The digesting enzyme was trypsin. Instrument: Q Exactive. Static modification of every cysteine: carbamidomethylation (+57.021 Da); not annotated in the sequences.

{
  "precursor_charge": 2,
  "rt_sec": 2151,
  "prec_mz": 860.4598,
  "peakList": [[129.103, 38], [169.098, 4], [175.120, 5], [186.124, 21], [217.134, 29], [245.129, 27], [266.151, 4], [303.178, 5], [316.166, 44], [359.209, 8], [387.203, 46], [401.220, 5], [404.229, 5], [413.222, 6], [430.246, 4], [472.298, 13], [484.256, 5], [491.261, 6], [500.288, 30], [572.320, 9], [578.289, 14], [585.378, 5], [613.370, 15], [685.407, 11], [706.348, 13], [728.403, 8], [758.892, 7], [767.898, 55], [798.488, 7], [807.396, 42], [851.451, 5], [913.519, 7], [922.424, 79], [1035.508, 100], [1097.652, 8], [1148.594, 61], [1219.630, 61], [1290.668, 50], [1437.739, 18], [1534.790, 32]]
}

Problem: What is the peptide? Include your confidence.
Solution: GKPFAALLDTQSSTAGR
Conf.: 99%

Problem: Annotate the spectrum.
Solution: 169.098 is b2-NH3, 175.120 is y1, 186.124 is b2, 217.134 is PF-CO internal, 245.129 is PF internal, 266.151 is b3-NH3, 303.178 is y3, 316.166 is PFA internal, 387.203 is y4-NH3, 404.229 is y4, 413.222 is b4-NH3, 430.246 is b4, 484.256 is b5-NH3, 491.261 is y5, 500.288 is PFAAL internal, 572.320 is b6, 578.289 is y6, 613.370 is PFAALL internal, 685.407 is b7, 706.348 is y7, 758.892 is y15-H2O^2+, 767.898 is y15^2+, 798.488 is b8, 807.396 is y8, 851.451 is precursor-H2O^2+, 913.519 is b9, 922.424 is y9, 1035.508 is y10, 1148.594 is y11, 1219.630 is y12, 1290.668 is y13, 1437.739 is y14, 1534.790 is y15

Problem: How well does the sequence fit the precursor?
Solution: Taking 860.4549 as the calculated m/z, the error equals +5.8 ppm.